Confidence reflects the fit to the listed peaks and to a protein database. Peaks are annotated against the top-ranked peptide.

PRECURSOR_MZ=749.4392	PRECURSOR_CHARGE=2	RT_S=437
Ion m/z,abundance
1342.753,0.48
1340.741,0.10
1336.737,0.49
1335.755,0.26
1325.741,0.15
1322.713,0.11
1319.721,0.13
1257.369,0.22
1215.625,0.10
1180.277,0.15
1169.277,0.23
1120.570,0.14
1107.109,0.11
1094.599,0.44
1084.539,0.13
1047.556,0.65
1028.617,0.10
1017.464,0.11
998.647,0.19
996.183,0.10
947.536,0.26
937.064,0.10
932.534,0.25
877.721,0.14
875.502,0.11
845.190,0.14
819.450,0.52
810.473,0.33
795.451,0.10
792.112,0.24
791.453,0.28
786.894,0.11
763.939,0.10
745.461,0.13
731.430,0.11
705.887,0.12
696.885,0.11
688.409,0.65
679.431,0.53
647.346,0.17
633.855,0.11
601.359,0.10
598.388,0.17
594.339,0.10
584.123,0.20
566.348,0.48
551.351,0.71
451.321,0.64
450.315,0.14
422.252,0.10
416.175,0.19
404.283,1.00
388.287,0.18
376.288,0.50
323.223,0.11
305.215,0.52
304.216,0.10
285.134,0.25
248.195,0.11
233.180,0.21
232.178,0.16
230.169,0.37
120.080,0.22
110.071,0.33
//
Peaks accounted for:
ion	m/z
y1 +K[TMTpro]	451.321
y2 +D	566.348
y3 +L	679.431
y4 +M	810.473
y5 +H	947.536
y6 +F	1094.599
b1 +[TMTpro]-V	404.283
b2 +F	551.351
b3 +H	688.409
b4 +M	819.450
b5 +L	932.534
b6 +D	1047.556
a1	376.288
a4	791.453
FH internal	285.134
FHM internal	416.175
imm. H	110.071
imm. F	120.080
intact tag	305.215
Interpretation: [TMTpro]-VFHMLDK[TMTpro]
Match probability: 0.99
Mods: a TMTpro tag on the N-terminus and a TMTpro tag on K7
Elemental formula: C57[13C]14H114N12[15N]4O16S
Theoretical neutral mass: 1496.8671 Da
Precursor error: -2.1 ppm
Precursor neutral mass: 1496.864 Da

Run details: This sample is of Homo sapiens origin. Conditions of this sample: run type: fraction series; material: spinal cord tissue; extract: high-pH reversed-phase peptide fraction; fraction: 24. The peptides result from digestion with trypsin. MS/MS on Orbitrap Astral, fragmentation by HCD.